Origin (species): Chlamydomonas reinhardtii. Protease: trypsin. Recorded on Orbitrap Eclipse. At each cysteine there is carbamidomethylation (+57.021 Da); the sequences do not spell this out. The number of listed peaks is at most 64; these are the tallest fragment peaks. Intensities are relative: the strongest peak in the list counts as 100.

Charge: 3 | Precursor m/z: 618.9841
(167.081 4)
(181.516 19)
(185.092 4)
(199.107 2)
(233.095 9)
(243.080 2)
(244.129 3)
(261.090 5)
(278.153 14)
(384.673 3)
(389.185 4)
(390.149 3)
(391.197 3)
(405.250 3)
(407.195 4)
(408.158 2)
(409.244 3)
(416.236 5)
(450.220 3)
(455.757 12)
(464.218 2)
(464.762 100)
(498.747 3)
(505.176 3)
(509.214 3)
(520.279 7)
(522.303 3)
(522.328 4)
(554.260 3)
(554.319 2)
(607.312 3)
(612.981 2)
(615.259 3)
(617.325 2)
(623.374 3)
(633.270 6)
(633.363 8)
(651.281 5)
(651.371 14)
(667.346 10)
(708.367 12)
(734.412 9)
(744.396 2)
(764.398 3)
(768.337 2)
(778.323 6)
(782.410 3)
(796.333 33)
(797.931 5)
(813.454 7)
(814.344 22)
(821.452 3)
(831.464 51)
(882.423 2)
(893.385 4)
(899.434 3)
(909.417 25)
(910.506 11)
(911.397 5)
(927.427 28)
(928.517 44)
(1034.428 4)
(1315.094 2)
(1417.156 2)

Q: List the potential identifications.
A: EMFDKYIPPTLLEMK (99%)

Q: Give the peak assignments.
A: int(PT) (199.107), a2 (233.095), b2-H2O (243.080), int(DK) (244.129), b2 (261.090), y2 (278.153), y3-H2O (389.185), b3-H2O (390.149), int(FDK) (391.197), int(KYI) (405.250), y3 (407.195), b3 (408.158), int(IPPT) (409.244), y7²⁺ (416.236), y8-H2O²⁺ (455.757), b7²⁺ (464.218), y8²⁺ (464.762), b4-H2O (505.176), y4 (520.279), int(PPTLL) (522.328), int(FDKY) (554.260), int(PTLLE) (554.319), prec-H2O³⁺ (612.981), b5-H2O (633.270), y5 (633.363), b5 (651.281), int(PPTLLE) (651.371), y6 (734.412), b6-H2O (796.333), y13²⁺ (797.931), y7-H2O (813.454), b6 (814.344), y7 (831.464), a7 (899.434), b7-H2O (909.417), y8-H2O (910.506), b7 (927.427), y8 (928.517)

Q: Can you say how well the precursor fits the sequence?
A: The m/z calculates to 618.9842, so the error is -0.1 ppm.